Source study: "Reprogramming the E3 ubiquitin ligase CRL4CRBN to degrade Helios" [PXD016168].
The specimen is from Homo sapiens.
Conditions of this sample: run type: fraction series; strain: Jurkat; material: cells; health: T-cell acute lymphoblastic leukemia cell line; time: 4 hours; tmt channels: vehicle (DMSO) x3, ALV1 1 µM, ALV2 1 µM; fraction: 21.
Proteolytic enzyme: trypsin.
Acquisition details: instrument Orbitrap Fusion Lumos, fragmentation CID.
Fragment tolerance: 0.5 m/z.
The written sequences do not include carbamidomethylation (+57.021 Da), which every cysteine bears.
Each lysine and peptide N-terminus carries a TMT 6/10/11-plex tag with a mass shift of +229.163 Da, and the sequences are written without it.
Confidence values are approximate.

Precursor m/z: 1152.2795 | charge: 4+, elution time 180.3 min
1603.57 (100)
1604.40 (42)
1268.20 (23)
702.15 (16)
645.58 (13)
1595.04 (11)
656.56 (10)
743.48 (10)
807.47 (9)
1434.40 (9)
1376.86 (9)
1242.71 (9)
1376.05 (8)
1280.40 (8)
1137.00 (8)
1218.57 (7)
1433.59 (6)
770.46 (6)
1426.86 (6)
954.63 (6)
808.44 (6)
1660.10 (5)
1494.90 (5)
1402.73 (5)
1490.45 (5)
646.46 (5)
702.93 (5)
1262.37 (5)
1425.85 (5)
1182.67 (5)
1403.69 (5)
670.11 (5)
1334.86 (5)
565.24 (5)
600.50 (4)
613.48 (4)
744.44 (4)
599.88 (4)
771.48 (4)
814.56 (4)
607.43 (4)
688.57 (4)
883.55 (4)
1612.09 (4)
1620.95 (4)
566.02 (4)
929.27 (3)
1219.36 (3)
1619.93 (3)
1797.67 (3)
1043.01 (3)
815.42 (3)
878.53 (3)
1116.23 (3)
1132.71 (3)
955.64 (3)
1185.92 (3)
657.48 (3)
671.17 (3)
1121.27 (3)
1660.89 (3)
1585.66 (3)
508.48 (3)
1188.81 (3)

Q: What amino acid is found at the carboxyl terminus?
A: The residue is lysine (K).

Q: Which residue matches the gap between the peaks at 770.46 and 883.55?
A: A gap of 113.09 fits leucine or isoleucine (L/I), residue mass 113.08.

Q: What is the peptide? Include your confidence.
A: {"VSM[+15.9949]EDAHNCIPELDSETAMFSVYDGHGGEEVALYCAK": "confident, 99%"}

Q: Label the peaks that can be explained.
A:
* 508.48 = b7++
* 607.43 = y3
* 645.58 = b9++
* 656.56 = y9++
* 702.15 = b10++
* 770.46 = y4
* 807.47 = b5
* 808.44 = b5 isotope
* 878.53 = b6
* 883.55 = y5
* 954.63 = y6
* 955.64 = y6 isotope
* 1116.23 = y18++
* 1182.67 = y8
* 1188.81 = b19++
* 1262.37 = b20++
* 1376.05 = y23++
* 1402.73 = b10
* 1403.69 = b10 isotope
* 1425.85 = y11

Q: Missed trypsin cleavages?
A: Missed sites: 0.

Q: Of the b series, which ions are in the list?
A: b5, b6, b7, b9, b10, b19 and b20.

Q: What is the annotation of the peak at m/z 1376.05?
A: Ion: y23++. m/z: 1376.05. Corresponds to the last 23 residues (SETAMFSVYDGHGGEEVALYCAK), charge 2+.